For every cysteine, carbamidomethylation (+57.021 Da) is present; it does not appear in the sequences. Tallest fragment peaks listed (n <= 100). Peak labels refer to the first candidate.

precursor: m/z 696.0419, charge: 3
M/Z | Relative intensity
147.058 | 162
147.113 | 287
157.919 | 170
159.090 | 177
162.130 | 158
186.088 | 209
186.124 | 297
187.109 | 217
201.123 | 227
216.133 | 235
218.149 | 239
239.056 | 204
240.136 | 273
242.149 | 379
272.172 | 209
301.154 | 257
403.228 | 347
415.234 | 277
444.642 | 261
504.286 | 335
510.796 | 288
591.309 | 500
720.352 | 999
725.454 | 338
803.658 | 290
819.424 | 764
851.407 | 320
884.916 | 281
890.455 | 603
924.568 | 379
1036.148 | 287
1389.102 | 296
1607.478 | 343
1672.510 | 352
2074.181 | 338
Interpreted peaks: {"720.352": "y7", "819.424": "y8", "890.455": "y9", "591.309": "y6", "242.149": "QL internal", "403.228": "y4", "725.454": "b6", "504.286": "y5", "510.796": "b9-18(2+)", "147.113": "y1", "240.136": "b2-17", "218.149": "y2", "201.123": "y2-17", "186.088": "AN internal"}
Proposed sequence: KQLLELQANSAAVESTGQAK (prob. 99%)
Modifications: none
Calculated mass: 2085.1066 Da
Mass error: -1.3 ppm
Bonds covered: 9 of 19
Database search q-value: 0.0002
Source protein: Major vault protein (RRG08_024695, A0AAE0YF41)
Position in protein: 689-708
Protein's organism: Elysia crispata
Neutral mass: 2085.104 Da
Stretches of unproven order: K1-L6, Q7-A11, G17-Q18

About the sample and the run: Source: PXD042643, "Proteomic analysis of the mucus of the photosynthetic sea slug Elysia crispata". The sample is from Elysia crispata. Sample details: material: mucus; time: adult. Digestion enzyme: trypsin. Tandem mass spectra were obtained on Q Exactive by means of HCD fragmentation.